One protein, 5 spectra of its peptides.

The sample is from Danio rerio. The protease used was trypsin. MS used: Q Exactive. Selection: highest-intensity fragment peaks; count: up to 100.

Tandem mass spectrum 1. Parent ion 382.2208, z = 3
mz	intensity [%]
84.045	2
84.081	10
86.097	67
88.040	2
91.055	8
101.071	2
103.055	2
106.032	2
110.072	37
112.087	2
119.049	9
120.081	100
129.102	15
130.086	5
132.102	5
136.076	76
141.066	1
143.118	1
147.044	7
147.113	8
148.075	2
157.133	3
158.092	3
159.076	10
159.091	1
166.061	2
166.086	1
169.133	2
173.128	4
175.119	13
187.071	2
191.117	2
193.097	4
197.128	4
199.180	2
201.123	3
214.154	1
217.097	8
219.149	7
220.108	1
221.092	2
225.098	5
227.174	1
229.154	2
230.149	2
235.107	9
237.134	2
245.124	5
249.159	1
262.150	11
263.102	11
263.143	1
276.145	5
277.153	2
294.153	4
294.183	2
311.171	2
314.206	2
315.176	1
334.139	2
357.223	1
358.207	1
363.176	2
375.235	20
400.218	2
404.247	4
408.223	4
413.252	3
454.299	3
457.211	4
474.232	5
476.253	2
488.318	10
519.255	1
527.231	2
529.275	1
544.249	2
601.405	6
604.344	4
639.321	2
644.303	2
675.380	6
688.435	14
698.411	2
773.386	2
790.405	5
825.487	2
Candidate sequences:
  YGVHSLIISR: 99%
Assigned peaks: 86.10 L/I immonium | 110.07 H immonium | 112.09 R-NH3 immonium | 136.08 Y immonium | 158.09 y1-NH3 | 173.13 int SL-CO | 175.12 y1 | 193.10 a2 | 199.18 int LI-CO | 201.12 int SL | 220.11 b4-H2O++ | 221.09 b2 | 225.10 int HS | 227.17 int LI | 237.13 int VH | 245.12 y2-NH3 | 262.15 y2 | 294.15 int GVH | 314.21 int SLI | 357.22 y3-H2O | 358.21 y3-NH3 | 375.24 y3 | 404.25 y7-H2O++ | 413.25 y7++ | 488.32 y4 | 544.25 b5 | 601.41 y5 | 639.32 b6-H2O | 688.44 y6 | 825.49 y7

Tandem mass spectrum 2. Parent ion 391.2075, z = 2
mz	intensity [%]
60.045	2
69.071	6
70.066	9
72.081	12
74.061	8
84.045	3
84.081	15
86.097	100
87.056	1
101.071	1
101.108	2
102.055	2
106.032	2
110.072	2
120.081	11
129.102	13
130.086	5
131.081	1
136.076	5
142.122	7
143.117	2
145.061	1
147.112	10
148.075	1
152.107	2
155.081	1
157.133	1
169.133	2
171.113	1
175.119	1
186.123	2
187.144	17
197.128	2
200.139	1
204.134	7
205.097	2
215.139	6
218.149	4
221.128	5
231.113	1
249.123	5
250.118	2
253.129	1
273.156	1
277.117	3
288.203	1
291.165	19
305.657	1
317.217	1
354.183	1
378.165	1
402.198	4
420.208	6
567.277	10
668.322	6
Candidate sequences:
  ITFESGK: 99%
Assigned peaks: 60.05 S immonium | 74.06 T immonium | 84.05 E-H2O immonium | 84.08 K-NH3 immonium | 86.10 L/I immonium | 101.11 K immonium | 102.06 E immonium | 120.08 F immonium | 129.10 y1-H2O | 130.09 y1-NH3 | 145.06 int SG | 147.11 y1 | 186.12 y2-H2O | 187.14 a2 | 197.13 b2-H2O | 204.13 y2 | 215.14 b2 | 221.13 int TF-CO | 231.11 int TF-H2O | 249.12 int TF | 273.16 y3-H2O | 277.12 int FE | 291.17 y3 | 378.17 int TFE | 402.20 y4-H2O | 420.21 y4 | 567.28 y5 | 668.32 y6

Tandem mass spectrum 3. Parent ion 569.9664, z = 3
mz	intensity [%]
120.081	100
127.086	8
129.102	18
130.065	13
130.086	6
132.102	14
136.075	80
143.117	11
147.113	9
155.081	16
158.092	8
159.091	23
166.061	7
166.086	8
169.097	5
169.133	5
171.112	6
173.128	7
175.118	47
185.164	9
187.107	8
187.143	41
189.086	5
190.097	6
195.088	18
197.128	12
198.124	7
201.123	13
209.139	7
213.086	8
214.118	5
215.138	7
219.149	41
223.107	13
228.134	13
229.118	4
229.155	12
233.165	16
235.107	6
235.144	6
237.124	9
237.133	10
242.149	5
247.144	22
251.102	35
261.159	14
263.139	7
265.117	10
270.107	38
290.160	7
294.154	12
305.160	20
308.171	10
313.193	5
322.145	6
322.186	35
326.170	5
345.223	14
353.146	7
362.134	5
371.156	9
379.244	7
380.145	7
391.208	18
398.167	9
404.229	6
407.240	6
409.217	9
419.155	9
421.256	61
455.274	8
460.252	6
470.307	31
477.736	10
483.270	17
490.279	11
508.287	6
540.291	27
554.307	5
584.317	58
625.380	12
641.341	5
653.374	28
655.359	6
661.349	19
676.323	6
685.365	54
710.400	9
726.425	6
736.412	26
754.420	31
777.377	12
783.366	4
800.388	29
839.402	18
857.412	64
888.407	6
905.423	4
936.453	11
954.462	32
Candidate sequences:
  FVVHGLTPGDTYVFR: 99%
Assigned peaks: 120.08 F immonium | 127.09 int PG-CO | 136.08 Y immonium | 143.12 int GL-CO | 155.08 int PG | 158.09 y1-NH3 | 171.11 int GL | 175.12 y1 | 187.14 int LT-CO | 195.09 int HG | 197.13 int LT-H2O | 209.14 int VH-CO | 215.14 int LT | 219.15 a2 | 235.14 int YV-CO | 237.12 int TY-CO | 237.13 int VH | 247.14 b2 | 263.14 int YV | 265.12 int TY | 270.11 int PGD | 294.15 int VHG | 305.16 y2-NH3 | 308.17 int HGL | 322.19 y2 | 362.13 int DTY-H2O | 371.16 int TPGD | 380.15 int DTY | 404.23 y3-NH3 | 407.24 int VHGL | 409.22 int HGLT | 421.26 y3 | 455.27 a4 | 477.74 y8++ | 483.27 b4 | 540.29 b5 | 584.32 y4 | 625.38 a6 | 653.37 b6 | 685.37 y5 | 726.43 a7 | 736.41 b7-H2O | 754.42 b7 | 783.37 y6-NH3 | 800.39 y6 | 839.40 y7-H2O | 857.41 y7 | 936.45 y8-H2O | 954.46 y8
Apparently also in the isolation window: LFVGGLNVQTTDDGLR (3+), giving 261.16 b2 | 345.22 y3 | 460.25 y4 | 676.32 y6 | 777.38 y7 | 905.42 y8

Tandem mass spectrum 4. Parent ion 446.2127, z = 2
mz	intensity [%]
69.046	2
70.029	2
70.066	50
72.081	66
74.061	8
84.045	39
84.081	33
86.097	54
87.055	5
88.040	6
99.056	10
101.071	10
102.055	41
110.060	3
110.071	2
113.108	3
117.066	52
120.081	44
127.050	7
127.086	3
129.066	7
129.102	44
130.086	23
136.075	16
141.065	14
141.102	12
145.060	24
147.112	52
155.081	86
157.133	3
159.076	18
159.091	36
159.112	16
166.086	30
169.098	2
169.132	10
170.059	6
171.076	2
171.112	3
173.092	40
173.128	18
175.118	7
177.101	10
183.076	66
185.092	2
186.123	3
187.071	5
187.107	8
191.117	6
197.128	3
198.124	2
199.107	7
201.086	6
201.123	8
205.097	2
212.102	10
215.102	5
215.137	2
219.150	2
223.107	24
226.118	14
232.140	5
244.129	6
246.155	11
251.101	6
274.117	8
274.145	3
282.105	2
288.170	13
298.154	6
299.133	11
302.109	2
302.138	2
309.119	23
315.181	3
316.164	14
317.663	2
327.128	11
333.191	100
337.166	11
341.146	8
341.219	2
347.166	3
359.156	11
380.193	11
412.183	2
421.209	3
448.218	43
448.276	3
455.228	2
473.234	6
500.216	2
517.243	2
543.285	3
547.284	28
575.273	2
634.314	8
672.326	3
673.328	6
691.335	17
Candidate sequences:
  EAGSVDWK: 99%
Assigned peaks: 72.08 V immonium | 84.05 E-H2O immonium | 84.08 K-NH3 immonium | 88.04 D immonium | 102.06 a1 | 129.10 y1-H2O | 130.09 y1-NH3 | 147.11 y1 | 159.09 W immonium | 173.09 a2 | 183.08 b2-H2O | 201.09 b2 | 226.12 int GSV-H2O | 244.13 int GSV | 274.15 y4++ | 315.18 y2-H2O | 316.16 y2-NH3 | 317.66 y5++ | 327.13 b4-H2O | 333.19 y2 | 337.17 y6-H2O++ | 359.16 int GSVD | 448.22 y3 | 547.28 y4 | 634.31 y5 | 673.33 y6-H2O | 691.34 y6

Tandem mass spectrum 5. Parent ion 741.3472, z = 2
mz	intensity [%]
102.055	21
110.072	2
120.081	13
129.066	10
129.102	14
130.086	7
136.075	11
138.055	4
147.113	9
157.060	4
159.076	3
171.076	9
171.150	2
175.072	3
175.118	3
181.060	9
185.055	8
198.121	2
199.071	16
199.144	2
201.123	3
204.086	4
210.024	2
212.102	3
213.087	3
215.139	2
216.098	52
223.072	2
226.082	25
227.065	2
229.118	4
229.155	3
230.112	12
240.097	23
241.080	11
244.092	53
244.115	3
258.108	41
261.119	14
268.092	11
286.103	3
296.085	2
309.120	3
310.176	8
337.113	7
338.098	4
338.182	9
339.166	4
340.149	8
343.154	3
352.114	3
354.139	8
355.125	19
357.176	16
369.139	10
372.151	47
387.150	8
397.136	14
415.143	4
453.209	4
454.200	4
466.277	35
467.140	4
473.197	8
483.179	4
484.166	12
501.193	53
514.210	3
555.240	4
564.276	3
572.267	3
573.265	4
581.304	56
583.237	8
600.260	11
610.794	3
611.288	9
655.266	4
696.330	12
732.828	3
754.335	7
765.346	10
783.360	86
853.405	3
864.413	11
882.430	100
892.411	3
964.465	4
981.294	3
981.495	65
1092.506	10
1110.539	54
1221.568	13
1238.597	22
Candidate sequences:
  NEQEVVSDDRYK: 99%
Assigned peaks: 102.06 E immonium | 129.10 y1-H2O | 130.09 y1-NH3 | 136.08 Y immonium | 147.11 y1 | 171.15 int VV-CO | 199.14 int VV | 201.12 int EV-CO | 216.10 a2 | 226.08 b2-H2O | 227.07 b2-NH3 | 229.12 int EV | 230.11 int EQ-CO | 240.10 int EQ-H2O | 244.09 b2 | 258.11 int EQ | 310.18 y2 | 339.17 int QEV-H2O | 354.14 b3-H2O | 355.13 b3-NH3 | 357.18 int QEV | 369.14 int EQE-H2O | 372.15 b3 | 387.15 int EQE | 466.28 y3 | 473.20 a4 | 483.18 b4-H2O | 484.17 b4-NH3 | 501.19 b4 | 564.28 y4-NH3 | 572.27 a5 | 581.30 y4 | 583.24 b5-NH3 | 600.26 b5 | 610.79 y10-H2O++ | 611.29 y10-NH3++ | 696.33 y5 | 732.83 prec-NH3++ | 765.35 y6-H2O | 783.36 y6 | 864.41 y7-H2O | 882.43 y7 | 964.47 y8-NH3 | 981.50 y8 | 1110.54 y9 | 1221.57 y10-NH3 | 1238.60 y10

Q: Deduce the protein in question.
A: Myomesin 2a (myom2a, E7EYE1).